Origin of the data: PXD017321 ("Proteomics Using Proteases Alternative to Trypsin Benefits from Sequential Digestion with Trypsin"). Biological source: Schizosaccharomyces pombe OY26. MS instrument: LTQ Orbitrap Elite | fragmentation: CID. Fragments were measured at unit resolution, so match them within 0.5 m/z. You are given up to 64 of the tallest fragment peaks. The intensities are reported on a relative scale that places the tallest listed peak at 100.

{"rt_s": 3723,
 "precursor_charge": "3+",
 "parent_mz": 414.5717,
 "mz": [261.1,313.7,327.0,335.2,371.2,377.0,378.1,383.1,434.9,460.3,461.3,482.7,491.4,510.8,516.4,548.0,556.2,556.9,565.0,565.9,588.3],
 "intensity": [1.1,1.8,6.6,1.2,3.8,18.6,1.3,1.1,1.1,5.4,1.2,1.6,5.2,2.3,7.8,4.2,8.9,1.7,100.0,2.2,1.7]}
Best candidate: IPRWTQAKLE [0.99]
Modified residues: none
Explained intensity: 85%
Protein's organism: Schizosaccharomyces pombe
Fragment annotation:
| m/z | ion |
|---|---|
| 565.0 | y9^2 |
| 377.0 | y9^3 |
| 556.2 | y9-H2O^2 or y9-NH3^2 |
| 516.4 | y8^2 |
| 460.3 | y4 |
| 491.4 | b8^2 |
| 548.0 | b9^2 |
| 461.3 | y4 13C |